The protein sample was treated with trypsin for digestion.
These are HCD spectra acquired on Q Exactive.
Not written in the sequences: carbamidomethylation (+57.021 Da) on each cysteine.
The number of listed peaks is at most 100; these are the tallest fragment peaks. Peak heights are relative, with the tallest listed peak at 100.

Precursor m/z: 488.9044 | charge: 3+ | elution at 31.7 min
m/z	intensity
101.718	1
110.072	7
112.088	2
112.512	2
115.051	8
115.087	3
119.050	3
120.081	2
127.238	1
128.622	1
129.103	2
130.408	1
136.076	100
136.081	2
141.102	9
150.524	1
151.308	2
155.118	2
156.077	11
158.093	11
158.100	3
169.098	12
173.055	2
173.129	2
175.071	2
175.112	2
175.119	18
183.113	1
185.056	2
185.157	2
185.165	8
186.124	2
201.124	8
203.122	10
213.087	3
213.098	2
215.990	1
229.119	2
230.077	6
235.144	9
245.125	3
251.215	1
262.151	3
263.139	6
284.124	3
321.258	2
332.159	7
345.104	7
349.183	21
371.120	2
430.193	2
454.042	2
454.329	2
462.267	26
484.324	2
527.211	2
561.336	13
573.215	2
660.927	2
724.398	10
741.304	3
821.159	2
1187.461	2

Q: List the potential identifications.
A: GGDDLDPAYVLSSR
Assignment confidence: 99%
Alternatives: none close

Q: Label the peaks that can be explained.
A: [(136.076, "imm Y"), (462.267, "y_4"), (349.183, "y_3"), (175.119, "y_1"), (561.336, "y_5"), (169.098, "internal PA"), (158.093, "y_1-NH3"), (724.398, "y_6"), (235.144, "internal YV-CO"), (141.102, "internal PA-CO"), (115.051, "b_2"), (201.124, "internal LS"), (332.159, "y_3-NH3"), (345.104, "b_4"), (230.077, "b_3"), (263.139, "internal YV"), (262.151, "y_2"), (213.087, "internal DP"), (741.304, "b_8"), (245.125, "y_2-NH3"), (284.124, "internal DPA"), (112.088, "imm R-NH3"), (573.215, "b_6"), (229.119, "internal DL"), (175.071, "internal SS"), (173.129, "internal LS-CO"), (173.055, "internal GD"), (183.113, "internal LS-H2O")]